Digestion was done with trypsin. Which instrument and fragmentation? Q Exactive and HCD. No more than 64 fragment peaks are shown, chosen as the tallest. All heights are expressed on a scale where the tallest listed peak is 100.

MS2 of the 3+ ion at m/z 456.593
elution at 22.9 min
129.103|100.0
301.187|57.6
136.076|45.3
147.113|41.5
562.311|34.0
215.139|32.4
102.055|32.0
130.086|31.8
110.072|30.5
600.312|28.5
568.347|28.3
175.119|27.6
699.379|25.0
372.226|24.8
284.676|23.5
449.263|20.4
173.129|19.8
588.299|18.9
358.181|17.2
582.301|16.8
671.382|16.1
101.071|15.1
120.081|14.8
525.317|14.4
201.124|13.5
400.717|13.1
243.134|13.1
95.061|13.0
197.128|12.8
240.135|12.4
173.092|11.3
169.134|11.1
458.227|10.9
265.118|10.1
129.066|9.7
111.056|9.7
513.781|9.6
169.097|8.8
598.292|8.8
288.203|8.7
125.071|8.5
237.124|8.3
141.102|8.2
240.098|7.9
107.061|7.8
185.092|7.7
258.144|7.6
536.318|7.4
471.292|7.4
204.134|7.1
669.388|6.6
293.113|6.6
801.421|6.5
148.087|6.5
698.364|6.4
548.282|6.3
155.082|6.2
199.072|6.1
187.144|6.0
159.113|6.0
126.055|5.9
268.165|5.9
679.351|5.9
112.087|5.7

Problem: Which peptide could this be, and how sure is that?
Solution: SRAPTSVTPVAPGK (confidence 0.99)

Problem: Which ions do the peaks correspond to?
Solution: y1 147.113, y2 204.134, y3 301.187, y4 372.226, y5 471.292, y6 568.347, y6^2 284.676, y7 669.388, b6 600.312, b7 699.379, b8^2 400.717, y1-18 129.103, y1-17 130.086, b6-18 582.301, a7 671.382, int PVA 268.165, immonium R-17 112.087